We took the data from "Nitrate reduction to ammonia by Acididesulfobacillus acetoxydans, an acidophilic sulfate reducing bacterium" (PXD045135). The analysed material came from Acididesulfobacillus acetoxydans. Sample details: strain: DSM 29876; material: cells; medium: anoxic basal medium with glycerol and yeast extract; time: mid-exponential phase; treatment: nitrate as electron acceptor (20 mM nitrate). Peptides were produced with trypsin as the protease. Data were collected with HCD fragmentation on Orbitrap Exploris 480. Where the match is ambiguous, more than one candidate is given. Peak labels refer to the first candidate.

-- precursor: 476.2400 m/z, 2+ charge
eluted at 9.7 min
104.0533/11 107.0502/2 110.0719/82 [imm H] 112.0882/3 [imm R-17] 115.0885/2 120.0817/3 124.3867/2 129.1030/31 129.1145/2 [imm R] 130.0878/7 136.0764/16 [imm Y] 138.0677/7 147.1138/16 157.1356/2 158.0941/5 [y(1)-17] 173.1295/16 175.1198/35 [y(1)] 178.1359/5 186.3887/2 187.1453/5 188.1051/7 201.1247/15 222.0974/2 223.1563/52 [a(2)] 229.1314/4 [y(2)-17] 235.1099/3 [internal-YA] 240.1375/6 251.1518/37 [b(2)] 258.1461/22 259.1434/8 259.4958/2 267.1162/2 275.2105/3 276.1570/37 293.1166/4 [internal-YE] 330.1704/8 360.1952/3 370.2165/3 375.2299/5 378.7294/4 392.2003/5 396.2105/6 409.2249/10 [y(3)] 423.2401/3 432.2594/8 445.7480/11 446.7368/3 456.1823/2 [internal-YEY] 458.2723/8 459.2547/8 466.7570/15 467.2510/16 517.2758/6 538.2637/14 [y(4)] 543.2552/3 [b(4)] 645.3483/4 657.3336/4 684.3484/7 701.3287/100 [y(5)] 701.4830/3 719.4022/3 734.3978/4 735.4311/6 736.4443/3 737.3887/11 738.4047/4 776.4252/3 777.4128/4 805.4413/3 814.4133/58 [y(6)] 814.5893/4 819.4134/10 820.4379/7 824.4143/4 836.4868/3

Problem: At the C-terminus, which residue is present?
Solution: R (arginine).

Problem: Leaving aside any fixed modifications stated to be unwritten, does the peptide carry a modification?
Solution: Negative.

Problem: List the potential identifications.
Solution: HLYEYAR
Estimated confidence: very high, 99%